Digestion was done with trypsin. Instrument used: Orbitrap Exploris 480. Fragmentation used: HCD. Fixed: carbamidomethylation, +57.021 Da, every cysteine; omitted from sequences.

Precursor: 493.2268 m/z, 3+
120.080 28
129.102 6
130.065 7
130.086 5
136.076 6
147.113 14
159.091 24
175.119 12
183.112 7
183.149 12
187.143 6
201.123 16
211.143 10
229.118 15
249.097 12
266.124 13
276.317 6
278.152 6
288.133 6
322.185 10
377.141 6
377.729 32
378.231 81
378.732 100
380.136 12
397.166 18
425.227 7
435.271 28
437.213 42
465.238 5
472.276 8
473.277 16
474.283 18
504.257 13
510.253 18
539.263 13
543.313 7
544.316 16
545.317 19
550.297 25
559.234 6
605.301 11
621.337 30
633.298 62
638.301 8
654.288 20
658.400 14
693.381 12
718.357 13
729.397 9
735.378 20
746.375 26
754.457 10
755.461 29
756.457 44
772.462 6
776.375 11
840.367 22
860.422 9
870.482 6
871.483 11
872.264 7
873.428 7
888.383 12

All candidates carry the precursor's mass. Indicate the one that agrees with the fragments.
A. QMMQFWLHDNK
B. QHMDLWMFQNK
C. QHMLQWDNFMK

C

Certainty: almost certain, 99%
Fragment matches: 147.113 [y1]; 278.152 [y2]; 425.227 [y3]; 539.263 [y4]; 654.288 [y5]; 840.367 [y6]; 266.124 [b2]; 397.166 [b3]; 510.253 [b4]; 638.301 [b5]; 129.102 [y1-H2O]; 130.086 [y1-NH3]; 249.097 [b2-NH3]; 380.136 [b3-NH3]; 120.080 [immonium F]; 159.091 [immonium W]